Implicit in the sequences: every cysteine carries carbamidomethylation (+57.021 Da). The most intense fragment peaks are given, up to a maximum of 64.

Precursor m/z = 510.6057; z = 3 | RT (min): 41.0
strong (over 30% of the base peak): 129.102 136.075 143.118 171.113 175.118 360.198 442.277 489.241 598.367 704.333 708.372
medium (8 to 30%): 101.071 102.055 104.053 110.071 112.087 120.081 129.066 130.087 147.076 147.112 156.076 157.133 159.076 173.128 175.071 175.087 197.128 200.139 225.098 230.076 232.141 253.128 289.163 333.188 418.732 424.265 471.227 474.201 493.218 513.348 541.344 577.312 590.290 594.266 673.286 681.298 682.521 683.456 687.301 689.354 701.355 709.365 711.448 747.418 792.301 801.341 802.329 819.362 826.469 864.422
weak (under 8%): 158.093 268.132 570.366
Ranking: {"RLATVGLDNTEANR": 0.99}
Modifications: none | Molecular formula: C62H108N22O23 | Calculated mass: 1528.7958 Da | Mass error: -0.3 ppm | Share of listed intensity explained: 42% | Bond coverage: 10 of 13 | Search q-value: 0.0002 | From protein: Fructose-bisphosphate aldolase (AXG93_684s1190, A0A176W6T7) | Location: 118-131 | Residues the ladder does not order: R1-T4
Ions assigned: b6 at 598.367 | y1 at 175.118 | y4 at 489.241 | y3 at 360.198 | b4 at 442.277 | y6 at 704.333 | y5 at 590.290 | imm. E at 102.055 | y7 at 819.362 | y7-17 at 802.329 | b8 at 826.469 | b7 at 711.448 | b5 at 541.344 | y6-17 at 687.301 | b4-18 at 424.265 | a7 at 683.456 | a5 at 513.348 | y4-18 at 471.227 | imm. R-17 at 112.087 | y7-18 at 801.341 | y2 at 289.163 | y1-17 at 158.093

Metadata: Sample from Marchantia polymorpha. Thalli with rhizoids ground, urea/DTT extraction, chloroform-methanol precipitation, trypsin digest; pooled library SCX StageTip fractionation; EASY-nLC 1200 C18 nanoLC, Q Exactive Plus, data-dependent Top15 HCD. The proteins had been digested by trypsin. These are HCD spectra acquired on Q Exactive Plus.